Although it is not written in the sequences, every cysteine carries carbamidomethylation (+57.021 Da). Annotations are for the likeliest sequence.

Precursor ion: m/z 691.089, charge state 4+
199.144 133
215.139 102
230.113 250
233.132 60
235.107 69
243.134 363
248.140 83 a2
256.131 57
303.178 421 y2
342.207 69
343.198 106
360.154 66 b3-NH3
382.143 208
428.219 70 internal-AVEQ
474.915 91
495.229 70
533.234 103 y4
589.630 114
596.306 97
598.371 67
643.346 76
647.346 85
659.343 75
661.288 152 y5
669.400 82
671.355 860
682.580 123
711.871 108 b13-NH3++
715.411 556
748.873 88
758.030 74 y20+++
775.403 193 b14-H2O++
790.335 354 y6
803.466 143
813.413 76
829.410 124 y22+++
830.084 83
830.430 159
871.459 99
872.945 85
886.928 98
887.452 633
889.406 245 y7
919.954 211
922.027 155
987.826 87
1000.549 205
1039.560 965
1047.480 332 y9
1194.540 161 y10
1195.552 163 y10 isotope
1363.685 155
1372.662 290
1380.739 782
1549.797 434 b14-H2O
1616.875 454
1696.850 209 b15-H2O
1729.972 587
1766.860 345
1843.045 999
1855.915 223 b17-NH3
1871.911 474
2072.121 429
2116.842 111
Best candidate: QFTINVGRDGTIHQFSAVEQDDQR - 0.90
Modified residues: none | Molecular formula: C117H181N37O41 | Calculated mass: 2760.3216 Da | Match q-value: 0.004

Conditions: The sample material stems from Salmonella enterica subsp. enterica serovar Typhimurium str. 14028S. Conditions of this sample: strain: 14028s (NCTC 12023); genotype: wild type; material: whole cell lysate; treatment: growth temperature 20 °C; medium: LB medium. Proteolysis: trypsin. Instrument | Q Exactive.